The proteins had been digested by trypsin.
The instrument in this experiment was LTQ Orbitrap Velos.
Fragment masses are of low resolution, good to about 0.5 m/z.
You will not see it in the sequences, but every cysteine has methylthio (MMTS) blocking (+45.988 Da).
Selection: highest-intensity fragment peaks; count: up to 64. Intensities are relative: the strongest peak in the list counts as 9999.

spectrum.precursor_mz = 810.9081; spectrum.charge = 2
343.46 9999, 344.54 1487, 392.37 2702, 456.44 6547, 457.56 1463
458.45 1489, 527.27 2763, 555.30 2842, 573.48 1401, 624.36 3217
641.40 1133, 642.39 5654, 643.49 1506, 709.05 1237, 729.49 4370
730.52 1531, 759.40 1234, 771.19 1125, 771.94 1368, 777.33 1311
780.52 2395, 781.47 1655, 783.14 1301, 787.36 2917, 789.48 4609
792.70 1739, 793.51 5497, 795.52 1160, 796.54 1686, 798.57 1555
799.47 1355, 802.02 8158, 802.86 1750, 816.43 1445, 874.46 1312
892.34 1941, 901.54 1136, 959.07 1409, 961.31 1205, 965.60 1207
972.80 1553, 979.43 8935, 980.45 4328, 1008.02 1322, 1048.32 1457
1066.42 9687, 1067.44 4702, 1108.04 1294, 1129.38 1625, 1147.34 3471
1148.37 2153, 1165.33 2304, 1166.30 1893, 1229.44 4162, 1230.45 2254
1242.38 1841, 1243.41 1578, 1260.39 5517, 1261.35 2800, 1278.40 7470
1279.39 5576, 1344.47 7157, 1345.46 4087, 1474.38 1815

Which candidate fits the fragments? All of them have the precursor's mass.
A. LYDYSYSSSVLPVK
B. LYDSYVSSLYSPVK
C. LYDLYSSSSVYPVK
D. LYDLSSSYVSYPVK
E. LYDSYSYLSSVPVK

A
Ion types: b and y; matched: 15 for A, 9 for B, 6 for C, 6 for D and 10 for E.

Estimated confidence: 99%
Matched peaks: 343.46 -> y3, 1066.42 -> y10 or b9, 979.43 -> y9 or b8, 802.02 -> p-H2O^2, 1278.40 -> b11, 1344.47 -> y12, 456.44 -> y4, 642.39 -> y6 or b5, 1279.39 -> b11 isotope, 729.49 -> y7, 1229.44 -> y11, 1345.46 -> y12 isotope, 624.36 -> b5-H2O or y6-H2O, 787.36 -> b6-H2O, 555.30 -> y5 or b4, 527.27 -> a4, 392.37 -> b3, 1165.33 -> b10, 1230.45 -> y11 isotope, 892.34 -> b7, 1166.30 -> b10 isotope, 730.52 -> y7 isotope, 457.56 -> y4 isotope, 1048.32 -> b9-H2O, 816.43 -> y8, 874.46 -> b7-H2O, 777.33 -> a6, 961.31 -> b8-H2O